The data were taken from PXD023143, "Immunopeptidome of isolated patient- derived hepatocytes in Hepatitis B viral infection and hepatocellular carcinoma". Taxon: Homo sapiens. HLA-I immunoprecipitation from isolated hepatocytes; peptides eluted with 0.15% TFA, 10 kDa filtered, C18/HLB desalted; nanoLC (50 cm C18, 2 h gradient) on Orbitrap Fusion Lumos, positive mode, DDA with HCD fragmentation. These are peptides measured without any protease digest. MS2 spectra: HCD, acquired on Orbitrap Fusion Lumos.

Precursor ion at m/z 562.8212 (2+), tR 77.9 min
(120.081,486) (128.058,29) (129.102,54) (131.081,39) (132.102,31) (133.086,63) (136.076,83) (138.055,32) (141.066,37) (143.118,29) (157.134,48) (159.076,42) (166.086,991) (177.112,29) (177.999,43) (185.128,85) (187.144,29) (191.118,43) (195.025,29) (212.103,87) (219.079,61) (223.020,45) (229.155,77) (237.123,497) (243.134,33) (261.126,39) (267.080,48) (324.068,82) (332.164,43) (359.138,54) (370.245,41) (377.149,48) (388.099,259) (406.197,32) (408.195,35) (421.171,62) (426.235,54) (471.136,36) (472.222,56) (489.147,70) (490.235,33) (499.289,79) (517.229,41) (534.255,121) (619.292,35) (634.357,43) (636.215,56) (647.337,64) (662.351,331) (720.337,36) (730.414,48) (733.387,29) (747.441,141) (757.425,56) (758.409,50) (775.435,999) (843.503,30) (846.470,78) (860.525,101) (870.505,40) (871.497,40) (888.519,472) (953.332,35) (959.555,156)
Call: KIQEYIIAF (prob. 99%)
Precursor mass error: +0.1 ppm; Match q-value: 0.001; Source protein: Flavin-containing monooxygenase 3 (FMO3, P31513); Species: Homo sapiens; Measured neutral mass: 1123.628 Da; Order not shown by the fragments: K1-Q3
Peak assignments: 120.08 [Imm-F], 136.08 [Imm-Y], 157.13 [int(IA-CO)], 166.09 [y1+], 185.13 [int(IA)], 237.12 [y2+], 370.25 [b3+], 406.20 [int(EYI)], 421.17 [int(QEY)], 499.29 [b4+], 534.26 [int(IQEY)], 634.36 [a5+], 662.35 [b5+], 747.44 [a6+], 757.43 [b6-H2O+], 758.41 [b6-NH3+], 775.44 [b6+], 860.53 [a7+], 870.51 [b7-H2O+], 871.50 [b7-NH3+], 888.52 [b7+], 959.56 [b8+]